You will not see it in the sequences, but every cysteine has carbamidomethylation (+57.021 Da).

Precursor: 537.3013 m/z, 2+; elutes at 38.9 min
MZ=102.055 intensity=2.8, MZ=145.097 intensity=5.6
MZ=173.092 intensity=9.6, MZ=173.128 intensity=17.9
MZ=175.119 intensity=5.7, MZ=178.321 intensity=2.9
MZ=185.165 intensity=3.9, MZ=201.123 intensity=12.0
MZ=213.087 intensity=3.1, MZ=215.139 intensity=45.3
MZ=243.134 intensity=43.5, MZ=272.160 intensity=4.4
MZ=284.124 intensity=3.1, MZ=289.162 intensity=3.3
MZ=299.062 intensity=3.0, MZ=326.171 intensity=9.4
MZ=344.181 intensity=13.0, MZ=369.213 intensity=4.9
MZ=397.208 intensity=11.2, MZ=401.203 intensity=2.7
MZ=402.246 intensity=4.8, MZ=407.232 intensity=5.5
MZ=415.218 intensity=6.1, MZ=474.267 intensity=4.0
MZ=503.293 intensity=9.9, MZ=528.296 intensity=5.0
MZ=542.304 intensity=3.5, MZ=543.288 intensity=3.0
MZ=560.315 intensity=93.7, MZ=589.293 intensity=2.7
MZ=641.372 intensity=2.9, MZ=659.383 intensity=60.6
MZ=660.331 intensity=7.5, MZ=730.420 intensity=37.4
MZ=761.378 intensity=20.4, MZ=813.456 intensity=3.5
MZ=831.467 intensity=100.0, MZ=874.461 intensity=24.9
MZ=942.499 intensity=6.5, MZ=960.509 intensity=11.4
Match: LETAVGTLNR
Confidence: 99%
Alternatives: none in contention
Modifications: none
Elemental formula: C45H80N14O16
Calculated monoisotopic mass: 1072.5877 Da
Intensity explained: 82%
Cleavages seen: 9 of 9
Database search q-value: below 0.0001
Measured neutral mass: 1072.588 Da
Annotation: 102.055 is imm. E, 145.097 is internal TA-CO, 173.092 is internal TA, 175.119 is y1, 215.139 is a2, 243.134 is b2, 272.160 is internal TAV, 289.162 is y2, 326.171 is b3-H2O, 344.181 is b3, 397.208 is b4-H2O, 401.203 is internal ETAV, 402.246 is y3, 407.232 is y8-H2O++, 415.218 is b4, 503.293 is y4, 528.296 is p-H2O++, 542.304 is y5-H2O, 543.288 is y5-NH3, 560.315 is y5, 641.372 is y6-H2O, 659.383 is y6, 730.420 is y7, 813.456 is y8-H2O, 831.467 is y8, 942.499 is y9-H2O, 960.509 is y9

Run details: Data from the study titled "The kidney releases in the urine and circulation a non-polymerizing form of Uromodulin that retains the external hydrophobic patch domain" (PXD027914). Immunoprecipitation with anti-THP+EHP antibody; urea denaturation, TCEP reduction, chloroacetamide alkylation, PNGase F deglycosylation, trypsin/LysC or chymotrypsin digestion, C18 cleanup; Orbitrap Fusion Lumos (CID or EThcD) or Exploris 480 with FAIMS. Experimental condition: organism: Homo sapiens; method: Orbitrap Fusion Lumos, trypsin digest, EThcD. Protein digestion was performed with trypsin. Fragmentation was carried out by HCD.